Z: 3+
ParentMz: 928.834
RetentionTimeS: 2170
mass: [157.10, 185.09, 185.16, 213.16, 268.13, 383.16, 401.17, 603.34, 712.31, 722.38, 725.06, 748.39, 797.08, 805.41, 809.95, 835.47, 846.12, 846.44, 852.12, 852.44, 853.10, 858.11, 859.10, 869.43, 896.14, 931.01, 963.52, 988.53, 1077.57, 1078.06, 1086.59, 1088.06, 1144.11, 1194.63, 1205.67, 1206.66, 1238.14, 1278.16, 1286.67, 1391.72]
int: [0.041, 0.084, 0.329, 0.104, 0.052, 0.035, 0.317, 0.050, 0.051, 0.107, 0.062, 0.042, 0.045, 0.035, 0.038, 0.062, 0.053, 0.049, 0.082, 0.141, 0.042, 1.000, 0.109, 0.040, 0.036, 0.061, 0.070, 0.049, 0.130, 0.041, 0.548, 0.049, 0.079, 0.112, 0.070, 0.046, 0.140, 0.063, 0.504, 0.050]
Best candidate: VIPSTDPVDLEKVADKNGAIALEFSR - high
Formula: C123H202N32O41
Monoisotopic mass: 2783.4705 Da
Explained intensity: 81%
Bond coverage: 14 of 25
From protein: PKD/Chitinase domain-containing protein (Celly_2489, F0RI25)
Residues: 234-259
Species: Cellulophaga lytica
Observed mass: 2783.480 Da
Order not fixed by the main ion series: V1-I2, P7-V8, L10-E11, K12-V13, A14-D15, G18-A19, A21-R26
Marked peaks: int PS-CO at 157.10 | int PS at 185.09 | a2 at 185.16 | b2 at 213.16 | int PSTD at 401.17 | y11(2+) at 603.34 | y6 at 722.38 | y15(2+) at 809.95 | y7 at 835.47 | y24(3+) at 858.11 | y17(2+) at 931.01 | y9 at 963.52 | y18(2+) at 988.53 | y10 at 1077.57 | y20-NH3(2+) at 1078.06 | y20(2+) at 1086.59 | y21(2+) at 1144.11 | y22(2+) at 1194.63 | y11 at 1205.67 | y23(2+) at 1238.14 | y24-NH3(2+) at 1278.16 | y24(2+) at 1286.67 | y13 at 1391.72

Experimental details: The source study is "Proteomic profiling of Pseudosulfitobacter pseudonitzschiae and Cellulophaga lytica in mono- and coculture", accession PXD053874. The study's record names Cellulophaga lytica and Pseudosulfitobacter pseudonitzschiae. Proteolysis: trypsin. The peptide ions were fragmented by HCD; the mass spectrometer was Orbitrap Exploris 480.